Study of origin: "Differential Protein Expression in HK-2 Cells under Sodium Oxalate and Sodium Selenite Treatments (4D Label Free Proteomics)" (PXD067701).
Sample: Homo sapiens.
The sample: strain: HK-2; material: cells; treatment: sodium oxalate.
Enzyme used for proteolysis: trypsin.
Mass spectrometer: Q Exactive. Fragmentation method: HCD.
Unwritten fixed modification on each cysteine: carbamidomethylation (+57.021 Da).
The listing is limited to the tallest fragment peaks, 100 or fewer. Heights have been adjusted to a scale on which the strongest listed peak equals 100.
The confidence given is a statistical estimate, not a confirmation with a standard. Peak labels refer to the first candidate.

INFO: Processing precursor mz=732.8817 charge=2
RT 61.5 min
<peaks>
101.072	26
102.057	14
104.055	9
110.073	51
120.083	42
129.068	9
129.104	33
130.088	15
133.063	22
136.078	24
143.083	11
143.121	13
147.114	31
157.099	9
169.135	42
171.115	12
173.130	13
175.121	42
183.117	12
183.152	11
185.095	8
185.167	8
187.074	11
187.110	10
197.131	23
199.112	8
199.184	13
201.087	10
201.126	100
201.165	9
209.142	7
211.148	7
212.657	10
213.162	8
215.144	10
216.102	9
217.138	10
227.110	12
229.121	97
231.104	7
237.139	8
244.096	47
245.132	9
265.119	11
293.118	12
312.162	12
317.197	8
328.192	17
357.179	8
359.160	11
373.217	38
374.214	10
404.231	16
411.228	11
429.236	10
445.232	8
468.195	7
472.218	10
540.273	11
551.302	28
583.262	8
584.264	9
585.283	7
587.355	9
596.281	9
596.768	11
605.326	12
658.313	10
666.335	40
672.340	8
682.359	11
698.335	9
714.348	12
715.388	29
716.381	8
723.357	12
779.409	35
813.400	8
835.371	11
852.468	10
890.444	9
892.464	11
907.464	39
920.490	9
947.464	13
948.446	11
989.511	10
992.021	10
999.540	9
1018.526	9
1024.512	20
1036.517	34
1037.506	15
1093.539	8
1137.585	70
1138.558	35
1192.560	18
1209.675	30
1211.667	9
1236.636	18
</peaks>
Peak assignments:
y(1) +R: 175.121
y(3) +AA: 317.197
y(4) +S: 404.231
y(5) +F: 551.302
y(6) +D: 666.335
y(7) +I: 779.409
y(8) +Q: 907.464
y(9) +E: 1036.517
y(10) +T: 1137.585
y(11) +V: 1236.636
b(2) +DI: 229.121
b(3) +V: 328.192
b(4) +T: 429.236
y(8)-NH3: 890.444
y(8)-H2O 2+: 445.232
y(9)-H2O: 1018.526
b(4)-H2O: 411.228
b(5)-H2O: 540.273
a(2): 201.126
internal-QID: 357.179
internal-TEQ: 359.160
immonium Q: 101.072
immonium E: 102.057
immonium F: 120.083
Putative peptide: DIVTEQIDFSAAR, probability 99%
Mods: none | Calculated mass: 1463.7256 Da | Intensity explained: 40% | Cleavages seen: 10 of 12 | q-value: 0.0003 | Observed mass: 1463.749 Da | Termini: one end was not made by the enzyme | Stretches of unproven order: D1-I2